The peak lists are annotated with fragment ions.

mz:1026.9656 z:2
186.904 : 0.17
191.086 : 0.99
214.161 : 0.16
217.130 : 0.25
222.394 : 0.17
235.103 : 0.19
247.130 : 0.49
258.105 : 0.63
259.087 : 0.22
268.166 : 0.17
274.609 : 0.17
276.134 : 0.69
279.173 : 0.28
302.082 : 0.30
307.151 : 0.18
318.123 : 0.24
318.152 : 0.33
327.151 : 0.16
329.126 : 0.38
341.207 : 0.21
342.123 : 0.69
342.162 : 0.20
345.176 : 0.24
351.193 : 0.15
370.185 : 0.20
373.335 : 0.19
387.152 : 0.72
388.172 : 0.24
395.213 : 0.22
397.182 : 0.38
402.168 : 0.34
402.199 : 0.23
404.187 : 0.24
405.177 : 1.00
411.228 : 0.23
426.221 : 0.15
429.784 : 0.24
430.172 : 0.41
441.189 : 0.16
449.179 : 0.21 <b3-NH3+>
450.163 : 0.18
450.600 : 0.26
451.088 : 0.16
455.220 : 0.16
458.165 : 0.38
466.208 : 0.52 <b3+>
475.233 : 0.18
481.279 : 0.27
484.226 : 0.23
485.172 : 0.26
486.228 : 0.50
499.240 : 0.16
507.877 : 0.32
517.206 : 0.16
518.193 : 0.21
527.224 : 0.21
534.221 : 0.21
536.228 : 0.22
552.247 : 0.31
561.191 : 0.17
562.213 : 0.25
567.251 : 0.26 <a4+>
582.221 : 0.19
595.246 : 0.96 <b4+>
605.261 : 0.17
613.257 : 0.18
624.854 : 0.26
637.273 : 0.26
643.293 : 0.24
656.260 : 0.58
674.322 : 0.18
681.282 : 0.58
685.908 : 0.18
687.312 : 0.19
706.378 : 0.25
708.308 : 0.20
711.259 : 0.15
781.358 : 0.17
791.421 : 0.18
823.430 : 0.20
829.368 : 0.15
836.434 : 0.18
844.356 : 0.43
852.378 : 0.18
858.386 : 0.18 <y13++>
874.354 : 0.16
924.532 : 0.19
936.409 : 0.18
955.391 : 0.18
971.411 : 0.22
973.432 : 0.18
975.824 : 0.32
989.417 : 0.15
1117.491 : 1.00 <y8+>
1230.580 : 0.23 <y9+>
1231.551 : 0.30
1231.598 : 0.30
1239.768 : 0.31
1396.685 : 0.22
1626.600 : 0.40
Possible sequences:
* (+43.01)-FFQEEVIPYHEEWEK [30%]
Observed mass: 2051.917 Da

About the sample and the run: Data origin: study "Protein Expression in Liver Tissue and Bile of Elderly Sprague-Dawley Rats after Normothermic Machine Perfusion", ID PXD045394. Species sampled: Rattus norvegicus. The sample: strain: Sprague-Dawley; material: liver tissue. Digested with trypsin. Which instrument? impact II.